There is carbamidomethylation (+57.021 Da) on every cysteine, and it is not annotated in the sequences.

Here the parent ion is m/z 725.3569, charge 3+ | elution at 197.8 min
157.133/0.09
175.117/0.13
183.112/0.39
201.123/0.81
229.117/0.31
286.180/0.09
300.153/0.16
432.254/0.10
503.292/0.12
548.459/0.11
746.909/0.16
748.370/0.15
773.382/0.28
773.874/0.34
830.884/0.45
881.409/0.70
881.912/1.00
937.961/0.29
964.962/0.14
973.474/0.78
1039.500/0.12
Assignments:
m/z 175.117: y1 +R
m/z 432.254: y4 +GLS
m/z 503.292: y5 +A
m/z 748.370: y7 +NM
m/z 1039.500: y9 +YQ
m/z 830.884: y15^2
m/z 881.409: y16^2 +T
m/z 937.961: y17^2 +L
m/z 973.474: y18^2 +A
m/z 229.117: b2 +EV
m/z 300.153: b3 +A
m/z 964.962: y18-17^2
m/z 201.123: a2
m/z 881.912: y16^2 M+1
Best match: EVALTDAVNSLYQNMAGLSR plus a sodium ion in place of a proton (+21.982 Da), site not determined (prob. 0.40) or none of these (prob. 0.60)
Neutral mass: 2173.049 Da

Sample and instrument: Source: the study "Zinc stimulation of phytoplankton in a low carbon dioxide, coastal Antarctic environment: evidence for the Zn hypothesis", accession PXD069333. The sample: organism: marine phytoplankton community (marine metagenome); material: seawater particulate biomass on GFF filter; setting: coastal Antarctic surface ocean, shipboard incubation; treatment: iron. Digestion enzyme: trypsin. The measurements were made on Orbitrap Fusion.